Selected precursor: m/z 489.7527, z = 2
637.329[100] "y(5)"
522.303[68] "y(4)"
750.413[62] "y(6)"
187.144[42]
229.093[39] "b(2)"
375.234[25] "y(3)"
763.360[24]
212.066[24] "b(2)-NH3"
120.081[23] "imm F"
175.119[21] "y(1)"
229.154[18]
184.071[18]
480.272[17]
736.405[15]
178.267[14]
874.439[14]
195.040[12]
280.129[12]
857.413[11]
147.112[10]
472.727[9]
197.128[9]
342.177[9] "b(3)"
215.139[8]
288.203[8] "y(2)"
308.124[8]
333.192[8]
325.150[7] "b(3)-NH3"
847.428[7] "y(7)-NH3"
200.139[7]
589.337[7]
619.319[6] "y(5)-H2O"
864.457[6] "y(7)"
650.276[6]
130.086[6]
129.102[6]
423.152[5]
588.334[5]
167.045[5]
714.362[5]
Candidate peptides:
- NNLDFSIR [very high]
Modified residues: none
Molecular formula: C42H67N13O14
Theoretical neutral mass: 977.4930 Da
Precursor error: -2.2 ppm
Intensity explained: 57%
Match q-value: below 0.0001
Precursor neutral mass: 977.491 Da
Stretches of unproven order: none

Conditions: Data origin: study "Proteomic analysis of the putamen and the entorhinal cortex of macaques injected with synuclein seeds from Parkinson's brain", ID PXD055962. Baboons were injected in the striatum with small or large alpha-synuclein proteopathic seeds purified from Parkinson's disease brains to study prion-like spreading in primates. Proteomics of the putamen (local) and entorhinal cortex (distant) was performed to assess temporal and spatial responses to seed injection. Recorded for this sample: organism: Papio (baboon). The proteins were cleaved with trypsin. Fragment spectra were generated by HCD and measured on Orbitrap Fusion Lumos.